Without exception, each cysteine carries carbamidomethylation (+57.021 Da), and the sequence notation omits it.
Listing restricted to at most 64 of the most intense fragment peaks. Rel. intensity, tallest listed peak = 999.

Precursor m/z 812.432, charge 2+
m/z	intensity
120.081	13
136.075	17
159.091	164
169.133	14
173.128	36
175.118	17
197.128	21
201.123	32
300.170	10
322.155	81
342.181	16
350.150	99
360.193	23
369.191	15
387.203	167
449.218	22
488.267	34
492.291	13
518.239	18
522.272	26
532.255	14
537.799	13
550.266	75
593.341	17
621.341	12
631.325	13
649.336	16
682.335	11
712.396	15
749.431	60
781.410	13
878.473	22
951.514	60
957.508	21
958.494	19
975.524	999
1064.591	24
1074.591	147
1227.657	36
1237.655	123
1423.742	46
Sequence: SIWYVPEGVTGFLR
Estimated probability: 0.99
Explained intensity: 93%
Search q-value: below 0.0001
Protein match: N-acyl-phosphatidylethanolamine-hydrolyzing phospholipase D family protein (TGME49_320490, A0A125YX08)
Organism: Toxoplasma gondii
Assigned peaks:
  175.12 y1
  492.29 y4
  593.34 y5
  749.43 y7
  878.47 y8
  975.52 y9
  488.27 y9(2+)
  1074.59 y10
  537.80 y10(2+)
  1237.66 y11
  1423.74 y12
  201.12 b2
  387.20 b3
  550.27 b4
  649.34 b5
  957.51 y9-H2O
  958.49 y9-NH3
  369.19 b3-H2O
  532.26 b4-H2O
  631.33 b5-H2O
  173.13 a2
  522.27 a4
  621.34 a5
  169.13 int VP-CO
  197.13 int VP
  300.17 int IW
  322.16 int WY-CO
  350.15 int WY
  360.19 int YVP
  449.22 int WYV
  120.08 immonium F
  136.08 immonium Y
  159.09 immonium W

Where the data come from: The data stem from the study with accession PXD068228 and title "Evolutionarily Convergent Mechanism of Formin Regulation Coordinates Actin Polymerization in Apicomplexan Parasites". Sample from Toxoplasma gondii ME49. Conditions of this sample: strain: ME49; extract: in-gel tryptic digest. enzyme=trypsin. Instrument used: Orbitrap Eclipse.